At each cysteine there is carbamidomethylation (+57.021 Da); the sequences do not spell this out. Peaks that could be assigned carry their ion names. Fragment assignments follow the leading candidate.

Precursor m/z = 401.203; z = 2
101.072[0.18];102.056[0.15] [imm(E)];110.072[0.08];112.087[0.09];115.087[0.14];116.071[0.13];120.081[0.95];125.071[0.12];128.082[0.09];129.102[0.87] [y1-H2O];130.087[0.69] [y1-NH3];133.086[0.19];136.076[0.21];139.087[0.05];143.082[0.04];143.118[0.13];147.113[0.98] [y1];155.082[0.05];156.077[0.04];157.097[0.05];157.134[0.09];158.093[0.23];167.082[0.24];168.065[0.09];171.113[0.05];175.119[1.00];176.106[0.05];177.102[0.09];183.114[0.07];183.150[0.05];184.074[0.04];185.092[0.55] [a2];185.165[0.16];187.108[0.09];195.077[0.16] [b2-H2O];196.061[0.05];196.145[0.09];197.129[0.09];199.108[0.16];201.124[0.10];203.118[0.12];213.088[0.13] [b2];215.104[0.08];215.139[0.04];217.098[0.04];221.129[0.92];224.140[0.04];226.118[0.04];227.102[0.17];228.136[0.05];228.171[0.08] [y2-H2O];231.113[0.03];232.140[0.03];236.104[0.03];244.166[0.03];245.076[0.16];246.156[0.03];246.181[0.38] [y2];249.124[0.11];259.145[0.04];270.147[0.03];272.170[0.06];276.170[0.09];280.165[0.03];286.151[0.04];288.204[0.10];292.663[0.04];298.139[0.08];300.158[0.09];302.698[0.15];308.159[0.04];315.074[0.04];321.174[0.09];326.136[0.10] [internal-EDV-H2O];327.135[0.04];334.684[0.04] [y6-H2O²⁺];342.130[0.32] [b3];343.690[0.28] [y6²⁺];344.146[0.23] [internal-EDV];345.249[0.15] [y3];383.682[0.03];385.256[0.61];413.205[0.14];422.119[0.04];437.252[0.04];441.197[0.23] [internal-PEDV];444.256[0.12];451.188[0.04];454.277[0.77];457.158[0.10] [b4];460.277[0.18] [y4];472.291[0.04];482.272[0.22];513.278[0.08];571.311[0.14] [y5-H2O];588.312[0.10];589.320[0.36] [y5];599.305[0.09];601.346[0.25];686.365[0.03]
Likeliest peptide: DPEDVVK
Certainty: 99%
Other contenders: -
Modifications: none | Calculated monoisotopic mass: 800.3916 Da | Explained intensity: 36% | Cleavages seen: 6 of 6 | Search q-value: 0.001 | Precursor neutral mass: 800.391 Da | Specificity: one end was not made by the enzyme | Residues the ladder does not order: none

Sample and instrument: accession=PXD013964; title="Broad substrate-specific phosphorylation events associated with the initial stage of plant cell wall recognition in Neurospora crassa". Sample: Neurospora crassa. Peptides were generated by digestion with trypsin. Run on Q Exactive.